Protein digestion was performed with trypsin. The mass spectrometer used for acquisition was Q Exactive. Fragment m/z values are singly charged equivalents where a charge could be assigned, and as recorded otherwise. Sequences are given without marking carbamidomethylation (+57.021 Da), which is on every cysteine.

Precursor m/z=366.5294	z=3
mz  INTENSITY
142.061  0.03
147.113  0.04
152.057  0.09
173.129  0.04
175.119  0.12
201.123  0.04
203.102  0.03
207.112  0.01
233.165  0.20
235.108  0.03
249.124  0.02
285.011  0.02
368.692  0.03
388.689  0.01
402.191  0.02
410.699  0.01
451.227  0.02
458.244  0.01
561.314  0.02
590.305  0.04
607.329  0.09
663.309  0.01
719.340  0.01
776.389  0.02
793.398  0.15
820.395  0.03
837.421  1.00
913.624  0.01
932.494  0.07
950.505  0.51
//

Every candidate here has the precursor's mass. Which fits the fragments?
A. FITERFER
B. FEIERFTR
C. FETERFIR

Option A. How many b and y ions does each candidate match? 6 for A, 2 for B and 3 for C.

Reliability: 99%
Marked peaks: y6 837.421; y7 950.505; a2 233.165; y1 175.119; y4 607.329; y7-H2O 932.494; y4-NH3 590.305; y5^2 368.692; y6-NH3 820.395; y3 451.227; y6-NH3^2 410.699; y5-NH3 719.340